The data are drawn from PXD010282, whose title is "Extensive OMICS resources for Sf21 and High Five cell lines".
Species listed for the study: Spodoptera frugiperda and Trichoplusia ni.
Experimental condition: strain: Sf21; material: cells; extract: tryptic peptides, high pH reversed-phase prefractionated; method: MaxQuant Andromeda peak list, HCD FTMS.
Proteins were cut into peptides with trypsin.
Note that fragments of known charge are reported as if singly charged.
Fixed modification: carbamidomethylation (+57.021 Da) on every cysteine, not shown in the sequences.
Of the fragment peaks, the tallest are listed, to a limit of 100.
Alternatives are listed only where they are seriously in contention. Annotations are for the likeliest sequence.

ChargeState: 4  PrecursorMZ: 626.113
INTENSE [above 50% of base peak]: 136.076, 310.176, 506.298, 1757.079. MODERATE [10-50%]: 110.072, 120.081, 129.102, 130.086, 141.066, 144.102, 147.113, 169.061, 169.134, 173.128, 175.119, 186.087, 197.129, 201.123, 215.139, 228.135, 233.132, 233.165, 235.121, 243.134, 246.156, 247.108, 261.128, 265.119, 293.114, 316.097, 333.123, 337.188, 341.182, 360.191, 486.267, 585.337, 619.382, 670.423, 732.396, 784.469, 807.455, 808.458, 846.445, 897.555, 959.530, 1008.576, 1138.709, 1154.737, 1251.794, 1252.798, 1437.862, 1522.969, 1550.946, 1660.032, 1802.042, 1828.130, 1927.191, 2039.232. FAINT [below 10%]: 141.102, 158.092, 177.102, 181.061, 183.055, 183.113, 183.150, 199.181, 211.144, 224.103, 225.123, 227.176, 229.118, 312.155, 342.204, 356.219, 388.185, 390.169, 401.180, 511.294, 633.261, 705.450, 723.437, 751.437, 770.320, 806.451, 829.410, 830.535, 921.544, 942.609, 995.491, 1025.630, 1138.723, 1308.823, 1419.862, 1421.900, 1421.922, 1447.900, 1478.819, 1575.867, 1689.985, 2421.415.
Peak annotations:
147.113  y1+
310.176  y2+
506.298  y4+
619.382  y5+
942.609  y8+
705.450  y12++
1522.969  y13+
1660.032  y14+
1757.079  y15+
1828.130  y16+
1927.191  y17+
186.087  b2+
333.123  b3+
129.102  y1-H2O+
130.086  y1-NH3+
169.061  b2-NH3+
316.097  b3-NH3+
158.092  a2+
342.204  int(LEV)
360.191  int(PVY)
390.169  int(M[Oxidation]LE)
110.072  immonium H
136.076  immonium Y
Rank 1: ANM[Oxidation]LEVAPHLTRPLPILLPVYK [0.99]
Modifications: oxidation on M3 | Monoisotopic mass: 2500.4240 Da | Share of listed intensity explained: 37% | Bonds covered: 13 of 21 | Precursor neutral mass: 2500.423 Da